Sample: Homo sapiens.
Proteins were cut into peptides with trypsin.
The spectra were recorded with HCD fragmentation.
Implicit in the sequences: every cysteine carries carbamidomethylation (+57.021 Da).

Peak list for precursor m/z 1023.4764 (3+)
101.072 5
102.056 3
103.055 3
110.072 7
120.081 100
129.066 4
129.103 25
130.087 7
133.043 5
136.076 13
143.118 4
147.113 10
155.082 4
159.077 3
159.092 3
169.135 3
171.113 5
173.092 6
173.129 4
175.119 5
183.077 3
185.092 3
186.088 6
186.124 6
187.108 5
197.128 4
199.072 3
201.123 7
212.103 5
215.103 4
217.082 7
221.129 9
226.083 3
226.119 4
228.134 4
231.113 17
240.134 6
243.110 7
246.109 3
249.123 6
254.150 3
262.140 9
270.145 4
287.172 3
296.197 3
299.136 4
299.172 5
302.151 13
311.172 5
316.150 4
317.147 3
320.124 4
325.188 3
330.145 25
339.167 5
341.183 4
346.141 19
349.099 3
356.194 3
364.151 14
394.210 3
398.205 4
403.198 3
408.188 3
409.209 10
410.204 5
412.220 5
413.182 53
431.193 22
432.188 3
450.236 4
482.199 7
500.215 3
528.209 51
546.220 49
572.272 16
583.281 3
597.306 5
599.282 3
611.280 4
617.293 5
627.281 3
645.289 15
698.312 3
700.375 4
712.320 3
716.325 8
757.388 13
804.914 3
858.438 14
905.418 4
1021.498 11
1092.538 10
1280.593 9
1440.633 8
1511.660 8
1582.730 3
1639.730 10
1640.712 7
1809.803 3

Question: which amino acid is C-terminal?
Residue: lysine (K).

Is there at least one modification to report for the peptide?
Yes. Modification(s): cyclisation to pyroglutamate on the N-terminus.

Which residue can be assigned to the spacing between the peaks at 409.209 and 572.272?
It works out to 163.063, which fits tyrosine (Y) (residue mass 163.063).

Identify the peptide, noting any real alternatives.
[Gln->pyro-Glu]-QAFTDVATGSLGQGLGAACGMAYTGKYFDK [confident, 99%]

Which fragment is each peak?
147.113 (y1), 262.140 (y2), 409.209 (y3), 572.272 (y4), 757.388 (y6), 858.438 (y7), 1021.498 (y8), 1092.538 (y9), 1280.593 (y11), 1440.633 (y12), 1511.660 (y13), 1639.730 (y15), 905.418 (y17++), 183.077 (b2), 330.145 (b3), 431.193 (b4), 546.220 (b5), 645.289 (b6), 716.325 (b7), 129.103 (y1-H2O), 130.087 (y1-NH3), 413.182 (b4-H2O), 528.209 (b5-H2O), 627.281 (b6-H2O), 698.312 (b7-H2O), 155.082 (a2), 302.151 (a3), 403.198 (a4), 617.293 (a6), 129.066 (int. GA), 143.118 (int. VA-CO), 159.077 (int. TG), 171.113 (int. VA), 173.092 (int. AT), 173.129 (int. SL-CO), 186.088 (int. GQ), 186.124 (int. GK), 187.108 (int. DV-CO), 199.072 (int. TD-H2O), 201.123 (int. SL), 215.103 (int. DV), 217.082 (int. TD), 221.129 (int. FT-CO), 228.134 (int. GLG), 231.113 (int. FT-H2O), 243.110 (int. GQG), 246.109 (int. TGS), 249.123 (int. FT), 287.172 (int. TGK), 299.172 (int. LGQ), 316.150 (int. TDV), 317.147 (int. ATGS), 346.141 (int. FTD-H2O), 349.099 (int. CGM), 356.194 (int. LGQG), 364.151 (int. FTD), 450.236 (int. YTGK), 101.072 (imm. Q), 120.081 (imm. F), 133.043 (imm. C(cam)), 136.076 (imm. Y)

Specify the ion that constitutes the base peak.
The peak at m/z 120.081 is assigned to imm. F, which represents the immonium ion of phenylalanine.

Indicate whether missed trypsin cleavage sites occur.
It contains 1, located after K26.

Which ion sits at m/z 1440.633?
m/z 1440.633 = y12; the last 12 residues (CGMAYTGKYFDK), charge 1+.

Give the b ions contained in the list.
b2, b3, b4, b5, b6 and b7.